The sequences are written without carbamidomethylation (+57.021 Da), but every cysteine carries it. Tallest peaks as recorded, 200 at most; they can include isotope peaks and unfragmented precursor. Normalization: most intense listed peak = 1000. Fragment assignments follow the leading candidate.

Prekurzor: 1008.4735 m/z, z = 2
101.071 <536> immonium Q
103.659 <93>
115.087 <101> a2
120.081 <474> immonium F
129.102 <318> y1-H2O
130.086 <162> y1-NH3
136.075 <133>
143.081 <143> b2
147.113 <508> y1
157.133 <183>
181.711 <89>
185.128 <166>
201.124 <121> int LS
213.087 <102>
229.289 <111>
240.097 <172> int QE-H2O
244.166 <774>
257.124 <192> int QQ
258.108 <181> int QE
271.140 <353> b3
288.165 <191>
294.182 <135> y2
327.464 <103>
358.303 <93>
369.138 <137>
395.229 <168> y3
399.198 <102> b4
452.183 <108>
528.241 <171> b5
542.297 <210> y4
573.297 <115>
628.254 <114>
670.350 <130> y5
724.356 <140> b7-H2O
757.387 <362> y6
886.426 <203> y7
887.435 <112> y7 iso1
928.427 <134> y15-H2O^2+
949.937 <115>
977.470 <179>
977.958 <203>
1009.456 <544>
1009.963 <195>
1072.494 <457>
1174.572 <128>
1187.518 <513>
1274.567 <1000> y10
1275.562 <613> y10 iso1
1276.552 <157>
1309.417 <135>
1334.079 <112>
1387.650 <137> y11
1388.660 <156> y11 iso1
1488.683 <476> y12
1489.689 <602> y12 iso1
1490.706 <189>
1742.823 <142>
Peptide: AAQQETLSDWESQFTFK
Chance of being right: 99%
Also possible: nothing close
Calculated monoisotopic mass: 2014.9272 Da | Precursor error: +2.6 ppm | Matched intensity: 59% | Order not shown by the fragments: S8-W10

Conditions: The biological material was derived from Homo sapiens. Fragmentation mode: HCD.